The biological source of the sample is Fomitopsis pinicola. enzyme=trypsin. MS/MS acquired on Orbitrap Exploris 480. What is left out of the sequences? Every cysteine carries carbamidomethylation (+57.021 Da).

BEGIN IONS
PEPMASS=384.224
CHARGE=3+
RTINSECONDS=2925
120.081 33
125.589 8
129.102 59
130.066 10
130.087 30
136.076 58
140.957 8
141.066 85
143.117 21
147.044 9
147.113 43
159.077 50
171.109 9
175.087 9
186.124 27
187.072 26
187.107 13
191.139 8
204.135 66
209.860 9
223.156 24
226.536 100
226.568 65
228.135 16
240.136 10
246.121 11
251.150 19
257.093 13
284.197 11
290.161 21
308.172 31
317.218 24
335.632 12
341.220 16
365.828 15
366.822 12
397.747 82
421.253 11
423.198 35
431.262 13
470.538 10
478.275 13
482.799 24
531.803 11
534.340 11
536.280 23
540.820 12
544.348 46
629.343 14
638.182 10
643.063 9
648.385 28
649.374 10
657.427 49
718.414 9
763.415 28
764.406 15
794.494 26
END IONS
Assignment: ADGIHILNIGK
Match probability: 75%
Other possibilities: ADGIHIINIGK (25%)
Neutral mass: 1149.650 Da
Fragment annotation, taking the likeliest candidate: 397.747 y(7)²⁺, 204.135 y(2), 129.102 y(1)-H2O, 159.077 a(2), 657.427 y(6), 544.348 y(5), 147.113 y(1), 423.198 internal DGIH, 308.172 internal GIH, 130.087 y(1)-NH3, 186.124 y(2)-H2O, 187.072 b(2), 794.494 y(7), 317.218 y(3), 482.799 y(9)²⁺, 341.220 internal ILN, 478.275 internal HILN, 431.262 y(4), 187.107 y(2)-NH3, 531.803 y(10)-NH3²⁺, 421.253 internal GIHI